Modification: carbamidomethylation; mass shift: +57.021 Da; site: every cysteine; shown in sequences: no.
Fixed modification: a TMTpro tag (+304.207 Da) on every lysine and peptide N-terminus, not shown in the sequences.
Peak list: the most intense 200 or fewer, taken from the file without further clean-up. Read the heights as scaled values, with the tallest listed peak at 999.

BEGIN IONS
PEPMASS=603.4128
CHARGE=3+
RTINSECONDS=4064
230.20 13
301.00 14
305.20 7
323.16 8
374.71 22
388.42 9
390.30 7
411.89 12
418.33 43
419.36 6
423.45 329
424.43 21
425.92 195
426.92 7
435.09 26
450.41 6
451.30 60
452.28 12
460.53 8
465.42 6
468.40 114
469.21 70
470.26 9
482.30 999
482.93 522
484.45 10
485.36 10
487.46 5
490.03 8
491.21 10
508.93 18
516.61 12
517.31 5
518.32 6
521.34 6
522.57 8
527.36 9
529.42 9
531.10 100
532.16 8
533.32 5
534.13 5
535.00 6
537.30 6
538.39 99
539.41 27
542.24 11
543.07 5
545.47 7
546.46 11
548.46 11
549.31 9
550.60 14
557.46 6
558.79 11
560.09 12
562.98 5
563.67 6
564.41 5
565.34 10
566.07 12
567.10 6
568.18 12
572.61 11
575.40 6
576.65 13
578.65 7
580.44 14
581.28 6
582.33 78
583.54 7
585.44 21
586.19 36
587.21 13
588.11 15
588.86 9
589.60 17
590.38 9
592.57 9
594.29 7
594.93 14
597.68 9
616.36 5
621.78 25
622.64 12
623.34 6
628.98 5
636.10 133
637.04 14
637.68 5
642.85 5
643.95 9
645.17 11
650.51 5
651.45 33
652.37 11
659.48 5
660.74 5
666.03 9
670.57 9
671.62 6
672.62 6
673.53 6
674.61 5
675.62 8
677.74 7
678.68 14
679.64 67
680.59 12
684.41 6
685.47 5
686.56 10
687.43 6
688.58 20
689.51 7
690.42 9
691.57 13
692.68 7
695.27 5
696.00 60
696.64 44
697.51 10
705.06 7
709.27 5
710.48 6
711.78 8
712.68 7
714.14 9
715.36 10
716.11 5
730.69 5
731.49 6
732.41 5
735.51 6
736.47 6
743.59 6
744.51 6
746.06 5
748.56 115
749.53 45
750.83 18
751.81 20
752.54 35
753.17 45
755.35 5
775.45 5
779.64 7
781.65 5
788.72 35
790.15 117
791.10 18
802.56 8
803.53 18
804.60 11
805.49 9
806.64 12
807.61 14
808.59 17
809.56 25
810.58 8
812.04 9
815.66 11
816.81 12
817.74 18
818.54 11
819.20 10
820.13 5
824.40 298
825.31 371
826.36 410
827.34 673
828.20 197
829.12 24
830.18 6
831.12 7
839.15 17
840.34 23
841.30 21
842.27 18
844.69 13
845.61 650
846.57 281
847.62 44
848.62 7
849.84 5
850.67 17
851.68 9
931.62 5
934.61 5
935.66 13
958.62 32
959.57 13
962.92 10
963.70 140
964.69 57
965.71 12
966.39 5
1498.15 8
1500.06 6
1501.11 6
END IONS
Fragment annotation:
  451.30 y1 +K
  538.39 y2 +S
  651.45 y3 +L
  748.56 y4 +P
  374.71 y4^2
  845.61 y5 +P
  423.45 y5^2
  958.62 y6 +L
  696.00 y7^2 +K
  418.33 b1 +L
  425.92 b2^2 +K
  963.70 b3 +L
  482.30 b3^2
  531.10 b4^2 +P
  636.10 b6^2 +PL
  679.64 b7^2 +S
  419.36 b1 13C
  452.28 y1 13C
  539.41 y2 13C
  652.37 y3 13C
  749.53 y4 13C
  846.57 y5 13C
  959.57 y6 13C
  964.69 b3 13C
First choice: LKLPPLSK
Reliability: very strong, 99%
Chemical formula: C67[13C]21H153N13[15N]6O19
Calculated monoisotopic mass: 1807.2117 Da
Mass error: +2.7 ppm
Intensity explained: 43%
Backbone bonds with an ion: 7 of 7
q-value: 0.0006
Protein: Rhodopsin kinase GRK1 (GRK1, Q15835)
Residues: 39-46
Precursor neutral mass: 1807.217 Da
Residues the ladder does not order: none

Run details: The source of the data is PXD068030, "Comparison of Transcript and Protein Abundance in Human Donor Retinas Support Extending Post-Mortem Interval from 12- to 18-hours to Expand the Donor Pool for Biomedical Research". Species: Homo sapiens. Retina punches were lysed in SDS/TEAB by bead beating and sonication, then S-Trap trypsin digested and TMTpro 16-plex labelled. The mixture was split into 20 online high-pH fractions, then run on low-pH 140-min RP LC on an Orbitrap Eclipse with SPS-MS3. Sample conditions: material: retina (macular punch inferior to fovea); mixed in multiplex: post-mortem interval 12 h and 18 h, 7 donors; fraction: high pH fraction 50% acetonitrile. Enzyme used for proteolysis: trypsin. Setup: Orbitrap Eclipse, CID. Expect fragment mass errors of up to 0.5 m/z.